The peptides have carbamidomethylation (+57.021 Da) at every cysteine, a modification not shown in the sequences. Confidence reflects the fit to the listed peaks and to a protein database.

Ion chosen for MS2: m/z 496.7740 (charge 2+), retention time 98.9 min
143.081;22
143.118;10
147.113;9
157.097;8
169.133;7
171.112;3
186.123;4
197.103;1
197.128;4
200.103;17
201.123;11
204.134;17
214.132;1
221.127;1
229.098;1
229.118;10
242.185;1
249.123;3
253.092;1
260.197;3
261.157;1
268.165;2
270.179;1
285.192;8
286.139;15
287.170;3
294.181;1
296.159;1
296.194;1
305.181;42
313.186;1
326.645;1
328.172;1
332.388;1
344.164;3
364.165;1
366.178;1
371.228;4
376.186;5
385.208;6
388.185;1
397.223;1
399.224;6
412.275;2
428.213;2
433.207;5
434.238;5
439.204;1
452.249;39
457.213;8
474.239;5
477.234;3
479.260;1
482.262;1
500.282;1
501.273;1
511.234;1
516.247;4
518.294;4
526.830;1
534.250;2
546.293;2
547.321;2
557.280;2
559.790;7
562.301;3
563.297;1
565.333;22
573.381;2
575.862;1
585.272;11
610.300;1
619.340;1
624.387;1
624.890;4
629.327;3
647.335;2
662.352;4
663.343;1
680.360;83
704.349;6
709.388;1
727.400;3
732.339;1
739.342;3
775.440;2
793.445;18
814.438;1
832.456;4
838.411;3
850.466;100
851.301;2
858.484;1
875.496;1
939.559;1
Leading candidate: [Carbamyl]-VGIDIFTGK
Conf.: confident
Modifications: carbamylation on the N-terminus
Monoisotopic mass: 991.5338 Da
Mass error: -0.4 ppm
Share of listed intensity explained: 75%
Cleavages seen: 8 of 8
Labelled peaks:
| m/z | ion |
|---|---|
| 147.113 | y1 |
| 204.134 | y2 |
| 305.181 | y3 |
| 452.249 | y4 |
| 565.333 | y5 |
| 680.360 | y6 |
| 793.445 | y7 |
| 397.223 | y7²⁺ |
| 850.466 | y8 |
| 143.081 | b1 |
| 200.103 | b2 |
| 313.186 | b3 |
| 428.213 | b4 |
| 186.123 | y2-H2O |
| 287.170 | y3-H2O |
| 434.238 | y4-H2O |
| 547.321 | y5-H2O |
| 662.352 | y6-H2O |
| 775.440 | y7-H2O |
| 832.456 | y8-H2O |
| 285.192 | a3 |
| 143.118 | internal GI-CO |
| 171.112 | internal GI |
| 201.123 | internal ID-CO |
| 221.127 | internal FT-CO |
| 229.118 | internal ID |
| 249.123 | internal FT |
| 261.157 | internal IF |
| 286.139 | internal GID |
| 376.186 | internal DIF |
| 399.224 | internal GIDI |
| 477.234 | internal DIFT |

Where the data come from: Organism(s): Homo sapiens. Experimental condition: strain: NB4; material: cells; medium: RPMI-1640; method: label-free nanoLC-MS/MS, Q Exactive, Top10 HCD. Fragmentation by HCD.